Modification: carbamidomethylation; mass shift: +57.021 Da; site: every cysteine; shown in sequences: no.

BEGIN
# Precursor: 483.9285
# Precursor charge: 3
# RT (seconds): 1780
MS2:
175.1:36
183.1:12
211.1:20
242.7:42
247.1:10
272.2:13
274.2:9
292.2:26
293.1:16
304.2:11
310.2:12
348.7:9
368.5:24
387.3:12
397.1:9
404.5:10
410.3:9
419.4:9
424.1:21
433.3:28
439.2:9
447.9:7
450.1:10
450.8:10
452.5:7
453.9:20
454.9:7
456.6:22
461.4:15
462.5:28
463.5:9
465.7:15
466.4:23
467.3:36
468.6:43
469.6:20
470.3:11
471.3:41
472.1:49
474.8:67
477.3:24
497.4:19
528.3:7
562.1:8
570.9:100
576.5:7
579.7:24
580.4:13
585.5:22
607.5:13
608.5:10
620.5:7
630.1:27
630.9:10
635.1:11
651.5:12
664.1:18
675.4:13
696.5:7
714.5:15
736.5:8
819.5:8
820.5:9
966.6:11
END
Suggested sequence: YKFPAEETPLVR, probability 0.99
Modifications: none | Chemical formula: C68H104N16O19 | Share of listed intensity explained: 42% | Backbone bonds with an ion: 9 of 11 | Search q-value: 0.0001 | Protein match: Elongation factor TU, putative (Tb10.389.0070, Q388R1) | Location: 174-185 | Protein's organism: Trypanosoma brucei | Neutral mass: 1448.764 Da | Order taken from the database: Y1-K2, P4-A5
Peaks accounted for: 175.1 y(1), 274.2 y(2), 387.3 y(3), 242.7 y(4)^2, 585.5 y(5), 714.5 y(6), 292.2 b(2), 439.2 b(3), 607.5 b(5), 304.2 b(5)^2, 736.5 b(6), 433.3 b(7)^2, 966.6 b(8), 466.4 y(4)-H2O, 467.3 y(4)-NH3, 696.5 y(6)-H2O, 570.9 y(10)-H2O^2, 474.8 b(8)-H2O^2, 579.7 y(10)^2 or b(10)-H2O^2

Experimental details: The sample originates from Trypanosoma brucei brucei TREU927. Conditions of this sample: strain: TREU927; material: affinity-purified mitoribosomal small subunit assembly intermediate. Proteolytic enzyme: trypsin. Instrument of acquisition: LTQ Orbitrap Elite. MS2 resolution: low (0.5 m/z tolerance).